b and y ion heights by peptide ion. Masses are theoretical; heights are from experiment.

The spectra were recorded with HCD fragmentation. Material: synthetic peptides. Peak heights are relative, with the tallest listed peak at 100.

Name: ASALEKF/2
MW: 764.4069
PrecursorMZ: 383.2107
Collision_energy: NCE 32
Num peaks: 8
159.076 54 b2
166.086 26 y1
268.658 3 y4 2+
294.181 100 y2
423.224 29 y3
536.308 34 y4
607.345 19 y5
694.377 12 y6

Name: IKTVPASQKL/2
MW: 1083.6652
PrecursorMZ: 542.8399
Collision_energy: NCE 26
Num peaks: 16
132.102 2 y1
242.186 38 b2
260.197 11 y2
343.234 8 b3
442.302 18 b4
475.287 3 y4
477.293 6 b9 2+
486.298 36 y9 2+
546.325 2 y5
610.392 2 b6
643.377 88 y6
697.424 2 b7
742.446 15 y7
825.483 15 b8
843.493 100 y8
971.588 3 y9

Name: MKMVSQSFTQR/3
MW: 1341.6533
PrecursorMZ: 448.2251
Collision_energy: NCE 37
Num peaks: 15
175.119 78 y1
260.143 18 b2
276.150 2 y4 2+
303.178 29 y2
391.183 23 b3
404.225 100 y3
490.252 9 b4
551.294 55 y4
577.284 5 b5
638.326 67 y5
705.342 3 b6
766.384 4 y6
853.416 8 y7
952.485 4 y8
1083.525 2 y9

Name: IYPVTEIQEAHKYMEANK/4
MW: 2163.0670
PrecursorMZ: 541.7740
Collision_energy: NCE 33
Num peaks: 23
147.113 33 y1
261.156 20 y2
277.155 25 b2
332.193 15 y3
442.221 3 y7 2+
461.235 6 y4
510.750 12 y8 2+
546.269 14 y9 2+
592.276 11 y5
610.790 22 y10 2+
629.980 18 y16 3+
673.328 6 b17 3+
674.819 17 y11 2+
703.366 11 b6
731.361 36 y12 2+
755.339 22 y6
795.883 15 y13 2+
846.406 100 y14 2+
883.434 17 y7
895.941 23 y15 2+
1020.493 6 y8
1091.530 10 y9
1220.573 9 y10

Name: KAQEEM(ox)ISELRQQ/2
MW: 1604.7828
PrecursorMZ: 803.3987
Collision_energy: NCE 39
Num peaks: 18
147.076 13 y1
200.139 25 b2
275.135 12 y2
328.198 26 b3
431.236 27 y3
457.241 10 b4
544.320 79 y4
586.283 8 b5
666.335 2 b11 2+
673.363 29 y5
733.319 3 b6
760.395 100 y6
873.479 47 y7
1020.514 8 y8
1062.477 2 b9
1149.557 7 y9
1278.599 4 y10
1477.695 2 y12

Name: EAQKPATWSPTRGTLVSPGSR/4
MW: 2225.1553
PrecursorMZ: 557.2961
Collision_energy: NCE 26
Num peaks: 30
201.087 1 b2
208.616 23 y4 2+
252.132 14 y5 2+
319.172 7 y3
329.146 2 b3
409.898 5 y12 3+
416.225 42 y4
457.241 1 b4
500.248 2 b9 2+
500.935 1 y14 3+
503.257 33 y5
565.817 2 y11 2+
590.648 2 y17 3+
602.326 6 y6
614.344 100 y12 2+
625.330 2 b6
633.346 8 y18 3+
657.860 63 y13 2+
676.032 2 y19 3+
699.711 2 y20 3+
715.410 1 y7
726.378 5 b7
750.900 19 y14 2+
756.384 3 b14 2+
801.423 3 y15 2+
812.926 12 b15 2+
862.460 4 b16 2+
885.468 6 y17 2+
905.976 2 b17 2+
912.457 2 b8

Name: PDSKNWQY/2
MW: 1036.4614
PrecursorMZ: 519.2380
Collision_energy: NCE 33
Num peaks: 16
182.081 100 y1
213.087 84 b2
271.632 4 b5 2+
300.119 29 b3
310.140 23 y2
364.672 46 b6 2+
428.214 32 b4
428.701 38 b7 2+
496.219 17 y3
542.257 51 b5
610.262 15 y4
728.336 42 b6
738.357 15 y5
825.389 59 y6
856.395 17 b7
940.416 77 y7

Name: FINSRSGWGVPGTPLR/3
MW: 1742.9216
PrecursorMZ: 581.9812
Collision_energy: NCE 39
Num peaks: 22
175.119 20 y1
193.132 2 y3 2+
261.160 4 b2
288.203 2 y2
320.692 17 y6 2+
375.203 1 b3
385.256 19 y3
486.303 7 y4
503.249 5 b9 2+
543.325 35 y5
618.336 4 b5
640.378 100 y6
685.370 3 y13 2+
705.368 1 b6
742.392 21 y14 2+
762.389 5 b7
796.468 4 y8
798.934 3 y15 2+
948.469 2 b8
1005.490 32 b9
1104.558 3 b10
1126.600 2 y11

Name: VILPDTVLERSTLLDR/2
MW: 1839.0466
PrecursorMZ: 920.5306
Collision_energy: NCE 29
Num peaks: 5
175.119 67 y1
213.160 33 b2
651.872 100 y11 2+
757.912 33 y13 2+
1665.942 33 b15

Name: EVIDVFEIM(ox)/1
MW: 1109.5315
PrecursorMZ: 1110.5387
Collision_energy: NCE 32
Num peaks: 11
166.053 51 y1
229.118 77 b2
279.137 77 y2
342.202 16 b3
408.180 4 y3
457.229 100 b4
555.248 16 y4
556.298 40 b5
654.317 2 y5
703.366 13 b6
832.409 11 b7

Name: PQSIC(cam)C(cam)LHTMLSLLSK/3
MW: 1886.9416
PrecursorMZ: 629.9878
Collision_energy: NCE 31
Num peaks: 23
147.113 28 y1
226.119 66 b2
234.145 48 y2
313.151 16 b3
347.229 14 y3
426.235 2 b4
498.723 10 b8 2+
515.292 12 y9 2+
547.345 10 y5
549.247 14 b9 2+
614.767 4 b10 2+
651.849 8 y11 2+
660.429 8 y6
671.309 12 b11 2+
714.825 10 b12 2+
731.864 30 y12 2+
788.406 12 y13 2+
791.470 14 y7
831.922 100 y14 2+
892.517 30 y8
895.952 22 y15 2+
1029.576 16 y9
1142.660 2 y10

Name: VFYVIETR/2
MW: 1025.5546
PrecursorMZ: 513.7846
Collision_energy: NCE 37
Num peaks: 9
175.119 16 y1
247.144 31 b2
276.167 23 y2
405.209 12 y3
410.207 8 b3
518.293 50 y4
617.362 51 y5
780.425 100 y6
927.493 18 y7